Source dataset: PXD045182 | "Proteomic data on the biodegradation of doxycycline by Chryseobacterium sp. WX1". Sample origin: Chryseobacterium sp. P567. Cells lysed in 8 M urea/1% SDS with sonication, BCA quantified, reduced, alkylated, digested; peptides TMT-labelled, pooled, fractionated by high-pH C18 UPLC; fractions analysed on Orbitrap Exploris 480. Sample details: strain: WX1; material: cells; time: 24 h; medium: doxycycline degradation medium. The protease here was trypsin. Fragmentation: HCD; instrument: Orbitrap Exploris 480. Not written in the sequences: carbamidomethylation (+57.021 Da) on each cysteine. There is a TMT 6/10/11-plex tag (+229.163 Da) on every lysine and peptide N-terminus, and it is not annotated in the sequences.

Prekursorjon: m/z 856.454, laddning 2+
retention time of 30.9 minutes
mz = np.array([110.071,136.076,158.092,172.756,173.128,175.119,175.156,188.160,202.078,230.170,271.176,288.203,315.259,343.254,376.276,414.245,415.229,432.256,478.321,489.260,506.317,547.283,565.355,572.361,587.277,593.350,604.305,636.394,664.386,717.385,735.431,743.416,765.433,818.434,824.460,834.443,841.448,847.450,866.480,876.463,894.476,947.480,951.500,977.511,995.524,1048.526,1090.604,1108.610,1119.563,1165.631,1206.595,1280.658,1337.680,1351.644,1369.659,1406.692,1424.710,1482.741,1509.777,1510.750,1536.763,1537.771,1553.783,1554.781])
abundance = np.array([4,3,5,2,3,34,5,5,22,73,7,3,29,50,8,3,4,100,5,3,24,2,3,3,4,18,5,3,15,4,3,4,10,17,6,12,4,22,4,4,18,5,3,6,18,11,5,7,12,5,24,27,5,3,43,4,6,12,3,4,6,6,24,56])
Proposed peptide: LYSATETLGDGSIR, 99%
Modified residues: only the fixed ones | Formula: C71[13C]4H123N18[15N]O26 | Theoretical neutral mass: 1710.8991 Da | Matched intensity: 77% | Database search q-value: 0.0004 | Neutral mass: 1710.893 Da | Specificity: one end was not made by the enzyme | Stretches of unproven order: none
Explained peaks:
* 432.256 = y_4
* 230.170 = intact tag
* 343.254 = b_1
* 1369.659 = y_13
* 175.119 = y_1
* 315.259 = a_1
* 1280.658 = b_10
* 1206.595 = y_12
* 506.317 = b_2
* 847.450 = precursor-H2O²⁺
* 894.476 = b_6
* 995.524 = b_7
* 593.350 = b_3
* 818.434 = y_8
* 664.386 = b_4
* 1119.563 = y_11
* 1048.526 = y_10
* 765.433 = b_5
* 1108.610 = b_8
* 271.176 = y_2-NH3
* 977.511 = b_7-H2O
* 1424.710 = b_12
* 604.305 = y_6
* 947.480 = y_9
* 1337.680 = b_11
* 478.321 = a_2
* 1165.631 = b_9
* 1090.604 = b_8-H2O
* 158.092 = y_1-NH3
* 717.385 = y_7
* 1406.692 = b_12-H2O
* 866.480 = a_6
* 876.463 = b_6-H2O
* 587.277 = y_6-NH3
* 415.229 = y_4-NH3
* 1351.644 = y_13-H2O
* 565.355 = a_3
* 414.245 = y_4-H2O
* 136.076 = Imm-Y
* 288.203 = y_2
* 636.394 = a_4
* 547.283 = y_5